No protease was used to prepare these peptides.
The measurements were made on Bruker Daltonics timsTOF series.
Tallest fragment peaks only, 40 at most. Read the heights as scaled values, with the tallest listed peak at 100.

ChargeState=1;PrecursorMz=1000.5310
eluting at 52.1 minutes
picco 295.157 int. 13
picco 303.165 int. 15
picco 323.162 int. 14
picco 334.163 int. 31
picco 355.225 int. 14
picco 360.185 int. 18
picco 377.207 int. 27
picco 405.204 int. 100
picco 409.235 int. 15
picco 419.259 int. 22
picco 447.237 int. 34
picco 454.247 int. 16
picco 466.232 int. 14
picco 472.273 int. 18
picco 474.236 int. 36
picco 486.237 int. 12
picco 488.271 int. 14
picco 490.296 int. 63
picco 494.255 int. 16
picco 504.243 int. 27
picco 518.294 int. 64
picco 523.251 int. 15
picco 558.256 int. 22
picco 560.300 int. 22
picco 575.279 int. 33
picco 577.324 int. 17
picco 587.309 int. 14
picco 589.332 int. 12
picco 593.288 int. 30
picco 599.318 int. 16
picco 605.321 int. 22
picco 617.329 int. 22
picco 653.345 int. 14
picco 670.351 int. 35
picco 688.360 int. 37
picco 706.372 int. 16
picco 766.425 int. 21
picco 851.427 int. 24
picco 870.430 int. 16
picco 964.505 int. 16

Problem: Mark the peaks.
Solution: 295.157 [y2 +YL], 653.345 [y6], 766.425 [y7 +L], 405.204 [b4], 518.294 [b5 +L], 605.321 [b6 +S], 706.372 [b7 +T], 587.309 [b6-H2O], 688.360 [b7-H2O], 851.427 [b8-H2O], 490.296 [a5], 577.324 [a6]

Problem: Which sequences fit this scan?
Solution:
1. AYLGLSTYL (almost certain)

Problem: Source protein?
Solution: Natural resistance-associated macrophage protein 1 (SLC11A1, P49279), residues 506 to 514.

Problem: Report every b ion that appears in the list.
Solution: b4, b5, b6 and b7.

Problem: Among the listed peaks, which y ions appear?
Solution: y2, y6 and y7.

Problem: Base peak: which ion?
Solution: What appears at m/z 405.204 is b4, namely the first 4 residues (AYLG), charge 1+.